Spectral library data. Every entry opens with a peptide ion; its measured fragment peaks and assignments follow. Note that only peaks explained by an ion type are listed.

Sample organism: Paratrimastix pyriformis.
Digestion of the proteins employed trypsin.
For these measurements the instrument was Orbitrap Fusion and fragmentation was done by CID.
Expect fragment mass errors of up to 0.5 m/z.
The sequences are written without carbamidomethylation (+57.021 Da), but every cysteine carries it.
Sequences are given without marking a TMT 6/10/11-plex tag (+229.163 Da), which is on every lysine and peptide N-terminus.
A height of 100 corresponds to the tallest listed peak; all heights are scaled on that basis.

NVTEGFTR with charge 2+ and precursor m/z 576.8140
175.15	12 <y1>
259.17	9 <y2-NH3>
316.35	7 <a1>
344.21	30 <b1>
415.31	11 <a2>
443.25	22 <b2>
480.26	100 <y4>
544.38	26 <b3>
568.07	89 <precursor-H2O²⁺>
609.31	8 <y5>
655.28	11 <b4-H2O>
673.33	85 <b4>
710.27	29 <y6>
730.41	32 <b5>
809.38	23 <y7>
849.43	10 <a6>
877.49	46 <b6>
978.44	32 <b7>
Chance of being right: 99%

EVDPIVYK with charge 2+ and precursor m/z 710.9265
331.24	3 <a1>
359.20	13 <b1>
376.31	7 <y1>
430.29	3 <a2>
458.17	8 <b2>
539.28	15 <y2>
573.29	100 <b3>
638.42	9 <y3>
701.90	9 <precursor-H2O²⁺>
783.33	6 <b5>
848.55	98 <y5>
882.49	7 <b6>
963.60	10 <y6>
1062.59	6 <y7>
1063.66	2 <y7 iso1>
Chance of being right: 99%

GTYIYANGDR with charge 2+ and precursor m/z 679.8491
287.19	6 <b1>
360.18	6 <a2>
388.20	9 <b2>
444.15	11 <y4-NH3>
523.25	9 <a3>
551.21	32 <b3>
636.38	11 <a4>
664.30	48 <b4>
670.95	100 <precursor-H2O²⁺>
695.16	18 <y6>
808.35	19 <y7>
827.37	41 <b5>
898.44	29 <b6>
971.37	16 <y8>
1012.56	20 <b7>
1072.40	13 <y9>
1184.55	88 <b9>
1185.56	13 <b9 iso1>
Chance of being right: 99%